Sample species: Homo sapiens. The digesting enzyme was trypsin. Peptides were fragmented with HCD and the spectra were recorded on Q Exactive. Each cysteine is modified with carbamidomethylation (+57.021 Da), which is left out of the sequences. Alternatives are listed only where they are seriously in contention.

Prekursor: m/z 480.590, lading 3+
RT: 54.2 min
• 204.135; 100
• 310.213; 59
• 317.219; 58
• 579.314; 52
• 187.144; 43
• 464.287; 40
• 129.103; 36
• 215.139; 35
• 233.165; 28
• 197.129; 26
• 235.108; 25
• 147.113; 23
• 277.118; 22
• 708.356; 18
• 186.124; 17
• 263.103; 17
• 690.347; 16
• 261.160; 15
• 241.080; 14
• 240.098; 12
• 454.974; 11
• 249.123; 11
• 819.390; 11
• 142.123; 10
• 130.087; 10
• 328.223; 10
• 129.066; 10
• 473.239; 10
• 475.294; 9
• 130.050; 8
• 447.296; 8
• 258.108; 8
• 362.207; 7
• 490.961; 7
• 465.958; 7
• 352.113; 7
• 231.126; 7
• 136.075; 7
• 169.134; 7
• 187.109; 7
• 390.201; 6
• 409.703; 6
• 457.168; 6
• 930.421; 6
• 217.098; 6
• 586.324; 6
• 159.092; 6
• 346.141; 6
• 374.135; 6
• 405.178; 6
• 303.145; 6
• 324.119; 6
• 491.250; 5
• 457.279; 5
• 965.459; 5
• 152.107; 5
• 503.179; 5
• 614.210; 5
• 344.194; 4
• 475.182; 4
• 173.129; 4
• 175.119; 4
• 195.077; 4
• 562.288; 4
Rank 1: LTIFEQEN[Deamidated]FLGK
Confidence: 0.99
Modifications: deamidation on N8
Backbone bonds with an ion: 9 of 11
Fragment matches:
129.103 y1-H2O+
130.087 y1-NH3+
147.113 y1+
186.124 y2-H2O+
187.109 y2-NH3+
187.144 a2+
197.129 b2-H2O+
204.135 y2+
215.139 b2+
233.165 int(IF-CO)
235.108 int(N[Deamidated]F-CO)
240.098 int(EQ-H2O)
249.123 int(FE-CO)
258.108 int(EQ)
261.160 int(IF)
263.103 int(N[Deamidated]F)
277.118 int(FE)
310.213 b3-H2O+
317.219 y3+
328.223 b3+
362.207 int(TIF)
390.201 int(IFE)
405.178 int(FEQ)
409.703 y7-H2O++
447.296 a4+
457.279 b4-H2O+
464.287 y4+
475.294 b4+
491.250 int(TIFE)
562.288 y5-NH3+
579.314 y5+
586.324 b5-H2O+
690.347 y6-H2O+
708.356 y6+
819.390 y7-NH3+
965.459 y8+